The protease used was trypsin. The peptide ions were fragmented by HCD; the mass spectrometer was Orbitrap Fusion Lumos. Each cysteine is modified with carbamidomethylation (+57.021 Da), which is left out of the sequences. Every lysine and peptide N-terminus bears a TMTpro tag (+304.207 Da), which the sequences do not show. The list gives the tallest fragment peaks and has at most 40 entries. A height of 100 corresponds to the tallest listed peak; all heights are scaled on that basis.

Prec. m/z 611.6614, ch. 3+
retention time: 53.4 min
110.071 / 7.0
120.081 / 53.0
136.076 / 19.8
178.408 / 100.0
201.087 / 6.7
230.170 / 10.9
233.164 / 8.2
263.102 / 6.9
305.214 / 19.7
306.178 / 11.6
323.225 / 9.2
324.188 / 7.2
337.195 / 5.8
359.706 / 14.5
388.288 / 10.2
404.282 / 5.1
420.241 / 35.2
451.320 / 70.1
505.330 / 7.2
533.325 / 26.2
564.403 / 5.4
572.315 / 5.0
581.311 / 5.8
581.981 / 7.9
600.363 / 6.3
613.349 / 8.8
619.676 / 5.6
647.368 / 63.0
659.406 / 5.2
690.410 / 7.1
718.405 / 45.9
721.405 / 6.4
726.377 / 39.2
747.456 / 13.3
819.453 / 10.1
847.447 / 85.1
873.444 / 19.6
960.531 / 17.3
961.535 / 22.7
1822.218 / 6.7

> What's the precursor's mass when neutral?
The value is 1831.962 Da, the product of (m/z − 1.00728) and 3.

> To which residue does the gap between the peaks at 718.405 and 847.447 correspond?
Observed difference: 129.042. Matching residue: glutamate (E). Residue mass: 129.043.

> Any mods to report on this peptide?
No, none to report.

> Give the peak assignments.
{"immonium F": 120.081, "int. AE": 201.087, "int. FD": 263.102, "cleaved tag": 305.214, "y2^2": 306.178, "b1": 420.241, "y1": 451.320, "a2": 505.330, "b2": 533.325, "b3": 647.368, "a4": 690.410, "b4": 718.405, "y3": 726.377, "a5": 819.453, "b5": 847.447, "y4": 873.444, "b6": 960.531}

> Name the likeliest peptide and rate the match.
DLNAELFDCK (confident, 99%)

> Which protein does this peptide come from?
Leucine-rich repeat transmembrane protein FLRT3 (FLRT3, Q9NZU0), residues 347 to 356.

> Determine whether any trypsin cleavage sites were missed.
No missed sites.

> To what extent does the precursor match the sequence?
The calculated m/z comes out at 611.6618, for an error of -0.6 ppm.